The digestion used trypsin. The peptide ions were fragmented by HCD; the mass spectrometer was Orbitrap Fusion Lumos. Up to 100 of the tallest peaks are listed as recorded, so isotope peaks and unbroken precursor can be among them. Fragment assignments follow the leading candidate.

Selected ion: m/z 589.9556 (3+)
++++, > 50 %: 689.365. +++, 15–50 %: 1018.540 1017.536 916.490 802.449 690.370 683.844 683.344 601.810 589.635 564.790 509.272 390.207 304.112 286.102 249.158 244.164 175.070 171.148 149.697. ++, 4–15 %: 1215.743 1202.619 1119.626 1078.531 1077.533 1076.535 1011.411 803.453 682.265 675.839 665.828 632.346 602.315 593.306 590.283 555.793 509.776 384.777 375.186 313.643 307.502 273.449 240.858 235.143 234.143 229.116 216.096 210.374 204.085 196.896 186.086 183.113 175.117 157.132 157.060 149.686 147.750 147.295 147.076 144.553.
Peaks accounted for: a2 = 147.076, b2-H2O = 157.060, b2 = 175.070, y1 = 175.117, int(GQ) = 186.086, int(TN) = 216.096, int(EV) = 229.116, b3-H2O = 286.102, b3 = 304.112, y4 = 390.207, y10++ = 509.272, y10++ isotope = 509.776, y11-NH3++ = 564.790, y12++ = 601.810, y12++ isotope = 602.315, y6 = 632.346, y13++ = 683.344, y13++ isotope = 683.844, y7 = 689.365, y7 isotope = 690.370, y8 = 802.449, y8 isotope = 803.453, y9 = 916.490, y10 = 1017.536, y10 isotope = 1018.540, y12 = 1202.619
Possible sequences:
1) SSEVYGQTNIGGK(+57.02)GGTR (moderate)
Observed mass: 1766.845 Da